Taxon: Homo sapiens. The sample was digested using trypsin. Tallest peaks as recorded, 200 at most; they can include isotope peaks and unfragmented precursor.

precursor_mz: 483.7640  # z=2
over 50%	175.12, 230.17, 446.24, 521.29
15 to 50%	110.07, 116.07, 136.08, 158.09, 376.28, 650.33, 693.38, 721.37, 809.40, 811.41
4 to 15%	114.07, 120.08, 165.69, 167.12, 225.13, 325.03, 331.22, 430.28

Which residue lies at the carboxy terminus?
Arginine, i.e. R.

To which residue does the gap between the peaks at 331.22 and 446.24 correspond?
The interval measures 115.02 and matches aspartate (D), residue mass 115.03.

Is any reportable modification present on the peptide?
Yes, the peptide bears a TMT 6/10/11-plex tag on the N-terminus.

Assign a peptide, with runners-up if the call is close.
[TMT6plex]-TDFGAAR
Estimated probability: 95%

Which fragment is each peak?
175.12 (y1) | 521.29 (y5) | 331.22 (b1) | 446.24 (b2) | 650.33 (b4) | 721.37 (b5) | 158.09 (y1-NH3) | 693.38 (a5) | 120.08 (immonium F) | 230.17 (whole tag)

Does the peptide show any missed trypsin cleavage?
Zero.

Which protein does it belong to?
Inhibitor of nuclear factor kappa-B kinase subunit epsilon (IKBKE, Q14164), residues 156 to 162 (other genes whose proteins hold it: 1).

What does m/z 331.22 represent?
The ion b1 accounts for m/z 331.22: the first residue (T), charge 1+.

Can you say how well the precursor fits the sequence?
With a calculated m/z of 483.7639, the error comes to +0.1 ppm.